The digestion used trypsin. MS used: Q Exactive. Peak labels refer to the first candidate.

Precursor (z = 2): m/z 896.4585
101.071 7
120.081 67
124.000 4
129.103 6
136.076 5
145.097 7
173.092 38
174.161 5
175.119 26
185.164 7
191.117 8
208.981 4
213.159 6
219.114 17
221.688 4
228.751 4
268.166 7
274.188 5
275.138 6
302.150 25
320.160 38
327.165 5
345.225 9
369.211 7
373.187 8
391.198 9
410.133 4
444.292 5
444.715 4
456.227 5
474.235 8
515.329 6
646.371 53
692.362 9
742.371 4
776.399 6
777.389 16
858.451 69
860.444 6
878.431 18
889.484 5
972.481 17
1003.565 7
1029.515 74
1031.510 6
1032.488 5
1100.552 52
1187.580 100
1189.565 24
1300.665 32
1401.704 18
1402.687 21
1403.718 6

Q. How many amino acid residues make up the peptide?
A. Residue count: 18.

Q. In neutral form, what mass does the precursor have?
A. 1790.902 Da, found by subtracting 1.00728 from the m/z and multiplying the difference by 2.

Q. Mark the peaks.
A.
- 120.081: imm F
- 145.097: a2
- 173.092: b2
- 175.119: y1
- 191.117: internal AF-28
- 219.114: internal AF
- 274.188: y2
- 302.150: b3-18
- 320.160: b3
- 345.225: y3
- 373.187: b4-18
- 391.198: b4
- 444.292: y4
- 474.235: b5-18
- 515.329: y5
- 646.371: y6
- 692.362: b7
- 858.451: y8
- 1029.515: y10
- 1031.510: b11
- 1100.552: y11
- 1187.580: y12
- 1300.665: y13
- 1401.704: y14

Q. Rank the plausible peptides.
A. TAFATLSAGNPDMAVAVR
Estimated confidence: 99%

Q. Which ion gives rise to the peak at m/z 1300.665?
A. The signal at m/z 1300.665 corresponds to y13, namely the last 13 residues (LSAGNPDMAVAVR), charge 1+.

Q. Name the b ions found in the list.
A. b2, b3, b4, b7 and b11.

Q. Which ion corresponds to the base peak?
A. Identity of m/z 1187.580: y12 - the last 12 residues (SAGNPDMAVAVR), charge 1+.